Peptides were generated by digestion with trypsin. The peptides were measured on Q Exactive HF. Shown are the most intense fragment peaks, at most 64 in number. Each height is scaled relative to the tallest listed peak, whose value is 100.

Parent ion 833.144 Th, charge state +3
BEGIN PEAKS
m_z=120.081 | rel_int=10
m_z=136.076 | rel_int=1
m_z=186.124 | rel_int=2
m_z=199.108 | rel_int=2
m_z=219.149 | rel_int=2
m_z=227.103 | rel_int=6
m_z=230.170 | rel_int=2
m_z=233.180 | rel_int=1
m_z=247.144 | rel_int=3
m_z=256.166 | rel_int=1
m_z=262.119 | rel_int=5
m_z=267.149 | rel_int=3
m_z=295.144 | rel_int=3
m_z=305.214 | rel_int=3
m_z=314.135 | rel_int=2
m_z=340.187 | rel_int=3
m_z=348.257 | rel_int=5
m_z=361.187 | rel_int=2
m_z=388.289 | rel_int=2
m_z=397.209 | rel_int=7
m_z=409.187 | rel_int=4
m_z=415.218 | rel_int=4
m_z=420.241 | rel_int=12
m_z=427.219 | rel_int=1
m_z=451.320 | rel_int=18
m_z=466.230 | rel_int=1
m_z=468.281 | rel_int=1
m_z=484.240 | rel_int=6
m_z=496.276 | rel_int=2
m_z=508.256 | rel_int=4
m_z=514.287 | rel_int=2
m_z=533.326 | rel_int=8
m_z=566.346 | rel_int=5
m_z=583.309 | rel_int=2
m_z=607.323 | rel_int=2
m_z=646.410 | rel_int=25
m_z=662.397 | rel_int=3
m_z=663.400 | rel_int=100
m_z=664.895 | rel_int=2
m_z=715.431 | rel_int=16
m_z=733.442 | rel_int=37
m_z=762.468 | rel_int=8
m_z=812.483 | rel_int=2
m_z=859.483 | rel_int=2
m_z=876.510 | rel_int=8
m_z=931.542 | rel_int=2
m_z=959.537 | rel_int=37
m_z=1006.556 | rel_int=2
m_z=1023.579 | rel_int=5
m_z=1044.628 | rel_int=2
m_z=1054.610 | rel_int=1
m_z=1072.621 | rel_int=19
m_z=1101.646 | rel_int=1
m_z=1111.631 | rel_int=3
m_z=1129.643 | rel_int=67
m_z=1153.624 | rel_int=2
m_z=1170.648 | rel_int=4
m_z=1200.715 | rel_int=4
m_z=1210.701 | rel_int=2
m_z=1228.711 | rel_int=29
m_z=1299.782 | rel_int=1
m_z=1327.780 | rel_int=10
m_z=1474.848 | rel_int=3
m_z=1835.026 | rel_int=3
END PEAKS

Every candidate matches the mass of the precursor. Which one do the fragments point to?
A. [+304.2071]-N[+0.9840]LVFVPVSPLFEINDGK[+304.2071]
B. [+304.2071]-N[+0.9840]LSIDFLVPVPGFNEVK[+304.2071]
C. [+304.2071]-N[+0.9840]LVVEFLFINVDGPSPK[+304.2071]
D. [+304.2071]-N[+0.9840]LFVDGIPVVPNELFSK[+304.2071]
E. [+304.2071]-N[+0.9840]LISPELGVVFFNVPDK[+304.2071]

E fits best.

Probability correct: 0.99
Identified fragments:
- 120.081: imm F
- 199.108: internal-PE-CO
- 219.149: internal-VF-CO
- 227.103: internal-PE
- 247.144: internal-VF
- 256.166: internal-GVV
- 262.119: internal-FN
- 267.149: internal-FF-CO
- 295.144: internal-FF
- 305.214: intact tag
- 314.135: internal-SPE
- 340.187: internal-PEL
- 361.187: internal-FNV
- 397.209: internal-PELG
- 409.187: internal-FFN
- 420.241: b1+
- 427.219: internal-ISPE
- 451.320: y1+
- 496.276: internal-PELGV
- 508.256: internal-VFFN
- 533.326: b2+
- 566.346: y2+
- 646.410: b3+
- 663.400: y3+
- 715.431: b4-H2O+
- 733.442: b4+
- 762.468: y4+
- 812.483: b5-H2O+
- 859.483: y5-NH3+
- 876.510: y5+
- 931.542: a6+
- 959.537: b6+
- 1006.556: y6-NH3+
- 1023.579: y6+
- 1044.628: a7+
- 1054.610: b7-H2O+
- 1072.621: b7+
- 1101.646: a8+
- 1111.631: b8-H2O+
- 1129.643: b8+
- 1153.624: y7-NH3+
- 1170.648: y7+
- 1200.715: a9+
- 1210.701: b9-H2O+
- 1228.711: b9+
- 1299.782: a10+
- 1327.780: b10+
- 1474.848: b11+
- 1835.026: b14+